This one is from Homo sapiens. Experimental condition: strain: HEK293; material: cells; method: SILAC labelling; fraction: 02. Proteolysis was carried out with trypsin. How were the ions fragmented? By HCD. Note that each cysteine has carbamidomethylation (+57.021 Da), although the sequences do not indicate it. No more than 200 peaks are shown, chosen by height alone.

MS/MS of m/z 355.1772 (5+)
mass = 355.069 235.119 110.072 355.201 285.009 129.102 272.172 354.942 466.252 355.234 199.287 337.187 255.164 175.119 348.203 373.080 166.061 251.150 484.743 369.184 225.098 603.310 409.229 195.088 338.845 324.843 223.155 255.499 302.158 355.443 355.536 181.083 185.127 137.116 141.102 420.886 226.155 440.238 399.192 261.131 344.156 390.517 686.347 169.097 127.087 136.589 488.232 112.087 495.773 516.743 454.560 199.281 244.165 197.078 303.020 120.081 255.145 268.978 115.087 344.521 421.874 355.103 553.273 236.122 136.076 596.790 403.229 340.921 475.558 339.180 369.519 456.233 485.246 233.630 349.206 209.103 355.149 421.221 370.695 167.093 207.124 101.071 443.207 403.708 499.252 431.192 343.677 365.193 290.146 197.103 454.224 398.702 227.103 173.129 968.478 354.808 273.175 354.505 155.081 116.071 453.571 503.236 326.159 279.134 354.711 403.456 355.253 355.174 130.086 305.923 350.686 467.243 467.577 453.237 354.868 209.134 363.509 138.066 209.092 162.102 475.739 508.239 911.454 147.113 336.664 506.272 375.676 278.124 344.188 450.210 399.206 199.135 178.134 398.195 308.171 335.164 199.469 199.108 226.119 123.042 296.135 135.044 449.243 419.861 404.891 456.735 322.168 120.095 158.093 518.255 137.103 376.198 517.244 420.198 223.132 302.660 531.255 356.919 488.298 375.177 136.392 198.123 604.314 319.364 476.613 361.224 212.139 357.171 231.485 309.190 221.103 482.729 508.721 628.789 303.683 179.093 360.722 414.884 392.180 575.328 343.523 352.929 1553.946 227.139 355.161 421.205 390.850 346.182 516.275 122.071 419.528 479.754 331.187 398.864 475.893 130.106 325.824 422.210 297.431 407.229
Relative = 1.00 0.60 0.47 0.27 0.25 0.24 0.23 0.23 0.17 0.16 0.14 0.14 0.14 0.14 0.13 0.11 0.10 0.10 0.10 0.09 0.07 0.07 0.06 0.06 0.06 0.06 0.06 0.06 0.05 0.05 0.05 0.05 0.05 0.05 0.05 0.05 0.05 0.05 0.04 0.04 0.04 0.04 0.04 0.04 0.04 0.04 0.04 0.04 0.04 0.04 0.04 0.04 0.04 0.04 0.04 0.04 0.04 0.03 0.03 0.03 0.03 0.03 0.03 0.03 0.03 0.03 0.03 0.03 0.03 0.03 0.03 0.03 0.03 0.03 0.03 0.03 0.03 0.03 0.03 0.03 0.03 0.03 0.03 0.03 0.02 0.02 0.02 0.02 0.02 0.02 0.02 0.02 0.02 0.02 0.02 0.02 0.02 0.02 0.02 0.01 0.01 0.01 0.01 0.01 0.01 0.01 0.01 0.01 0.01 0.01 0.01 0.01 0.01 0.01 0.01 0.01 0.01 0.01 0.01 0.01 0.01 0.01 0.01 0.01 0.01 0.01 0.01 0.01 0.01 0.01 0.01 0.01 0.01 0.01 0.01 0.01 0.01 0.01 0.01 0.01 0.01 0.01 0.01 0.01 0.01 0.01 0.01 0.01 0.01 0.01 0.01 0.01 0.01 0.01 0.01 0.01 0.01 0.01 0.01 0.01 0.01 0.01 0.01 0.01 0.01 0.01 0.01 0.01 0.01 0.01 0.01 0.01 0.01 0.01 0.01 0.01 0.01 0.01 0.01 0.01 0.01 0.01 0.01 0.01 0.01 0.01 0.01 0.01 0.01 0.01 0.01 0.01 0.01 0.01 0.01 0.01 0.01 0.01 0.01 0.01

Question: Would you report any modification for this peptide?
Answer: Yes, the peptide bears oxidation on M11.

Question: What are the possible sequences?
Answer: PHLPASHGPQM[Oxidation]HGHPR (almost certain)

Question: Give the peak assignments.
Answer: 101.071 is Q immonium, 110.072 is H immonium, 112.087 is R-NH3 immonium, 136.589 is y_2++, 158.093 is y_1-NH3, 175.119 is y_1, 207.124 is a_2, 223.132 is b_4++, 233.630 is y_4++, 235.119 is b_2, 236.122 is b_2 isotope, 255.145 is y_2-NH3, 272.172 is y_2, 273.175 is y_2 isotope, 278.124 is internal ASH-H2O, 296.135 is internal ASH, 302.158 is y_5++, 302.660 is y_5++ isotope, 325.824 is y_8+++, 343.677 is y_6-CH4SO++, 348.203 is b_3, 349.206 is b_3 isotope, 355.174 is precursor^5, 370.695 is b_7++, 375.676 is y_6++, 409.229 is y_3, 419.528 is y_11+++, 419.861 is y_11+++ isotope, 420.198 is internal HGPQ, 431.192 is y_7-NH3++, 443.207 is y_12+++, 450.210 is internal PASHG, 456.233 is y_8-CH4SO++, 456.735 is y_8-CH4SO++ isotope, 466.252 is y_4, 475.558 is y_13+++, 475.893 is y_13+++ isotope, 484.743 is y_9-CH4SO++, 485.246 is y_9-CH4SO++ isotope, 488.232 is y_8++, 516.743 is y_9++, 517.244 is y_9++ isotope, 596.790 is y_11-CH4SO++, 603.310 is y_5, 604.314 is y_5 isotope, 628.789 is y_11++, 686.347 is y_6-CH4SO, 911.454 is y_8-CH4SO, 968.478 is y_9-CH4SO